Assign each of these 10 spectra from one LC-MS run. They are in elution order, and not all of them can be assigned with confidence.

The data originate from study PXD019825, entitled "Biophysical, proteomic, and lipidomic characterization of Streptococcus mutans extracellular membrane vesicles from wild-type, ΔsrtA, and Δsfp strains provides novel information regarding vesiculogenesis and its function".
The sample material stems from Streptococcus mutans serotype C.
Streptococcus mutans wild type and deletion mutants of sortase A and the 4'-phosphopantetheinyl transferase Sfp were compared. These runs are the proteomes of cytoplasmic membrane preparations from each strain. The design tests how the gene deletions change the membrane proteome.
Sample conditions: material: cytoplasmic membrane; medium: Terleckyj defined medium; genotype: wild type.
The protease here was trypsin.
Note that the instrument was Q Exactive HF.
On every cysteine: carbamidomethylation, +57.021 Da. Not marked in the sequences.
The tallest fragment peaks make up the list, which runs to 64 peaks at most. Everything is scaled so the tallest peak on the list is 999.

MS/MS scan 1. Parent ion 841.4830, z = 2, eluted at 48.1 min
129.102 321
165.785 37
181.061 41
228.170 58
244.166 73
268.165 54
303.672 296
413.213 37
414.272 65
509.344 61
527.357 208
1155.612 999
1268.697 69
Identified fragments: y11 (1155.612), y12 (1268.697), b4 (414.272), b5 (527.357), b3-H2O (268.165), b5-H2O (509.344), int(VK) (228.170)
Possible sequences: {"VSVKIPAGVETGQQIR": 0.60, "something unlisted": 0.40}

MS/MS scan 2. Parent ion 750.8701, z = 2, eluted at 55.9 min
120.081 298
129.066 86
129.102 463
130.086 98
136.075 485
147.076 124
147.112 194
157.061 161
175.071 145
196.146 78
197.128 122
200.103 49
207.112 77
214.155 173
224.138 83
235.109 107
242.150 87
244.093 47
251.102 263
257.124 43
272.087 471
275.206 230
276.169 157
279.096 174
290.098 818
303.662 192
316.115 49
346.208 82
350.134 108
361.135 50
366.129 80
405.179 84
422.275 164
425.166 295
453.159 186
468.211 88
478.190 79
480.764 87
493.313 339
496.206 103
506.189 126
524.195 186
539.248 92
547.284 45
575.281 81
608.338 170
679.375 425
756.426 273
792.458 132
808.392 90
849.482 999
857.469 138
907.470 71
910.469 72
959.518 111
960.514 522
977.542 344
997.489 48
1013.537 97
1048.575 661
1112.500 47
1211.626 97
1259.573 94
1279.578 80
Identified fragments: y1 (147.112), y2 (275.206), y3 (422.275), y4 (493.313), y5 (608.338), y6 (679.375), y7 (792.458), y8 (849.482), y9 (977.542), y10 (1048.575), y11 (1211.626), b2 (175.071), b3 (290.098), b4 (453.159), b5 (524.195), y1-H2O (129.102), y1-NH3 (130.086), y9-NH3 (960.514), y9-NH3(2+) (480.764), b2-H2O (157.061), b3-H2O (272.087), b5-H2O (506.189), a2 (147.076), a4 (425.166), a5 (496.206), int(AQ) (200.103), int(YA-CO) (207.112), int(YA) (235.109), int(GIA) (242.150), int(DY-CO) (251.102), int(AQG) (257.124), int(FK) (276.169), int(DY) (279.096), int(DYA) (350.134), int(SDY) (366.129), int(DYAQ) (478.190), imm(F) (120.081), imm(Y) (136.075)
Possible sequences: {"SSDYAQGIADAFKK": 0.99}
Precursor mass error: +0.0 ppm
Matched intensity: 79%
From protein: ABC transporter substrate-binding protein (IGS65_000420, A0AAX1K2I9)
Location: 189-202

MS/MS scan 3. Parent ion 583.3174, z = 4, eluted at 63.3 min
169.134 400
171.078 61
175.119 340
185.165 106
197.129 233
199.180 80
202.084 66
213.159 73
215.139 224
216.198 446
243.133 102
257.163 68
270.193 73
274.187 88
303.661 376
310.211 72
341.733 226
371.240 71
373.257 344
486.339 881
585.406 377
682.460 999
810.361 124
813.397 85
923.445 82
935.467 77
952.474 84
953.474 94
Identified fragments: y1 (175.119), y2 (274.187), y3 (373.257), y4 (486.339), y5 (585.406), y6 (682.460), y6(2+) (341.733), y2-NH3 (257.163), int(PV-CO) (169.134), int(VL-CO) (185.165), int(PV) (197.129), int(SN) (202.084), int(VL) (213.159), int(EI-CO) (215.139), int(EI) (243.133), int(PVL) (310.211)
Possible sequences: {"KKEIAFSNSYYTSEPVLVVR": 0.90}
Precursor mass error: +3.7 ppm
Matched intensity: 74%
From protein: ABC transporter substrate-binding protein/permease (IGS65_006610, A0AAX1K1S9)
Location: 112-131

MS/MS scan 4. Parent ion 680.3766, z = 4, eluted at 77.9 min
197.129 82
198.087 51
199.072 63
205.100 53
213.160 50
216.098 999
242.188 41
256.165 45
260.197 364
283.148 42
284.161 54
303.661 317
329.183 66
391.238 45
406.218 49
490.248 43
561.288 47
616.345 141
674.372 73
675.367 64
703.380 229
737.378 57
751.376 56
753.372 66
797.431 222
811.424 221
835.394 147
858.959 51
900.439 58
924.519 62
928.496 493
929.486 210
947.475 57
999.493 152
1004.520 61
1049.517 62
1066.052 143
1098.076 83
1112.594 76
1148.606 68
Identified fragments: y2 (260.197), y4 (490.248), y5 (561.288), y6 (674.372), y7 (811.424), y7(2+) (406.218), y8 (924.519), y21(3+) (797.431), b2 (216.098), b3 (329.183), y2-H2O (242.188), b2-H2O (198.087), b2-NH3 (199.072), int(PV) (197.129)
Possible sequences: {"TNIPVGELKEKEQSQLIHLADDLK": 0.90}
Precursor mass error: +6.4 ppm
Matched intensity: 45%
From protein: ATP-dependent Clp protease ATP-binding subunit (IGS65_005135, A0AAX1JZI0)
Location: 427-450

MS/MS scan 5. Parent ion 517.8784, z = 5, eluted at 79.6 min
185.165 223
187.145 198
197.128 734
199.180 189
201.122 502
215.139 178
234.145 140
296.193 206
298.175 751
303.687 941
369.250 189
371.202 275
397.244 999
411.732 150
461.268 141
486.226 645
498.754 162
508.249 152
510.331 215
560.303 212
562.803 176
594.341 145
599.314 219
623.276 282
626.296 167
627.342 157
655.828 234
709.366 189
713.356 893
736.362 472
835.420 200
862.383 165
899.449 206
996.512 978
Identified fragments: y2 (234.145), y3 (371.202), y4 (486.226), y5 (599.314), y6 (713.356), y8 (899.449), y9 (996.512), y9(2+) (498.754), b3 (298.175), b4 (397.244), b5 (510.331), a4 (369.250), int(PV) (197.128), int(LS) (201.122), int(PVV) (296.193), int(LEHQ) (508.249)
Possible sequences: {"TPVVLSGTVDLEHQLPSVNIDHSK": 0.90}
Precursor mass error: +2.3 ppm
Matched intensity: 62%
From protein: Catabolite control protein A (ccpA, O07329)
Location: 144-167

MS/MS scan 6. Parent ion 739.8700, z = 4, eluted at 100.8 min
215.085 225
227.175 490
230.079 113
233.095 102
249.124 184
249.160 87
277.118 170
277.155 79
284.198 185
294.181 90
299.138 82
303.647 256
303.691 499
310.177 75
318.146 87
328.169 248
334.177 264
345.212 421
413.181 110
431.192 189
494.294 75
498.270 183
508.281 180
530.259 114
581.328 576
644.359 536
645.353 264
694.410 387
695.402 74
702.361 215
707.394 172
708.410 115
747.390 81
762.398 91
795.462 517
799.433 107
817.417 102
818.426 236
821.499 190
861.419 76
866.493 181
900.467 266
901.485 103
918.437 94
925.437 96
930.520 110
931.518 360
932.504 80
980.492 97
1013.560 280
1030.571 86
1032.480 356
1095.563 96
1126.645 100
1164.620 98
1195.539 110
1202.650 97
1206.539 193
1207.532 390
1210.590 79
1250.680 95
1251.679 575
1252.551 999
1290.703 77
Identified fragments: y3 (345.212), y4 (508.281), y6 (799.433), y7 (900.467), y8 (1013.560), y9 (1126.645), y10(2+) (645.353), y13(2+) (817.417), b3 (334.177), b7 (762.398), b9 (980.492), y5-NH3(2+) (310.177), y8-H2O(2+) (498.270), y20-NH3(2+) (1210.590)
Possible sequences: {"LGYVSLEFAQQSNDDYLLTYKYPTK": 0.90}
Precursor mass error: -1.1 ppm
Matched intensity: 19%
From protein: MFS transporter (IGS65_006205, A0AAX1K0G0)
Location: 387-411
Another precursor seems to contribute: LIGYNTDGFGFFK (2+, m/z 739.87): b2 (227.175), b3 (284.198), y2 (294.181), y6 (702.361), y8 (918.437), y9 (1032.480), y10 (1195.539), y11 (1252.551)

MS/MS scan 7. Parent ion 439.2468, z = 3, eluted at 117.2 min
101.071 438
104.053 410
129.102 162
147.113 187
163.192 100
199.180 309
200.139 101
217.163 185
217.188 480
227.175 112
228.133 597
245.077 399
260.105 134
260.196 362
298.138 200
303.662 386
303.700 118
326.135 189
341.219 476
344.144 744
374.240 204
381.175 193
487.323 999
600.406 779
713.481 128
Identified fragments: y1 (147.113), y2 (260.196), y3 (374.240), y4 (487.323), y5 (600.406), b2 (245.077), b3 (344.144), y1-H2O (129.102), b3-H2O (326.135), int(II-CO) (199.180), int(LN-CO) (200.139), int(II) (227.175), int(LN) (228.133), int(MQ) (260.105), int(ILN) (341.219), imm(Q) (101.071), imm(M) (104.053)
Possible sequences: {"EDVMQIILNIK": 0.99}
Precursor mass error: -2.4 ppm
Matched intensity: 79%
From protein: DNA-directed RNA polymerase subunit alpha (rpoA, Q8DS36)
Location: 71-81

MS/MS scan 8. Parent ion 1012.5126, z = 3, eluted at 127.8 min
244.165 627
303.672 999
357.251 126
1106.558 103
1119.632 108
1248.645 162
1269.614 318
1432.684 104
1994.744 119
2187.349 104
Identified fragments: y2 (244.165), y3 (357.251), y10 (1119.632), y11 (1248.645), b9 (1106.558), b10 (1269.614), b11 (1432.684)
Possible sequences: {"KFPTINEEFYYNQLENGMTVFLIPK": 0.90}
Precursor mass error: +0.3 ppm
Matched intensity: 56%
From protein: Insulinase family protein (IGS65_007535, A0AAX1K1A2)
Location: 10-34

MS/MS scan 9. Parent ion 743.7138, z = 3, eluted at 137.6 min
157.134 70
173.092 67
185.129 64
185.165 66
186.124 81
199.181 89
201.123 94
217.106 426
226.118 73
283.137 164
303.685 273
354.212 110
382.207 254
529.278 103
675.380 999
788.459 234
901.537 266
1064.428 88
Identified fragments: y6 (675.380), y7 (788.459), y8 (901.537), b2 (173.092), b5-H2O (382.207), b11-H2O (1064.428), int(PANVF) (529.278)
Possible sequences: {"ATLGGDMSFDSFVIIPANVFK": 0.60, "something unlisted": 0.40}

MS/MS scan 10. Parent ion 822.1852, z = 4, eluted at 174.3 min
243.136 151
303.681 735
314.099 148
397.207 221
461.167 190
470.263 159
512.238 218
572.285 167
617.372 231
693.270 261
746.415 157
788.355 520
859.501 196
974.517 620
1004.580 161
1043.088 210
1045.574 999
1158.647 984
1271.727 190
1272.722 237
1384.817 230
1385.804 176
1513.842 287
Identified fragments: y5 (617.372), y6 (746.415), y7 (859.501), y8 (974.517), y9 (1045.574), y10 (1158.647), y11 (1271.727), y12 (1384.817), y13 (1513.842), b6 (693.270), b3-H2O (314.099), b4-H2O (461.167), int(IE) (243.136), int(DPIA) (397.207), int(INLE) (470.263), y11 M+1 (1272.722)
Possible sequences: {"ESDFVDPIADIETINLELILADLESINKR": 0.90}
Precursor mass error: +2.7 ppm
Matched intensity: 71%
From protein: Ribosome-binding ATPase YchF (ychF, A0AAX1K1Y5)
Location: 119-147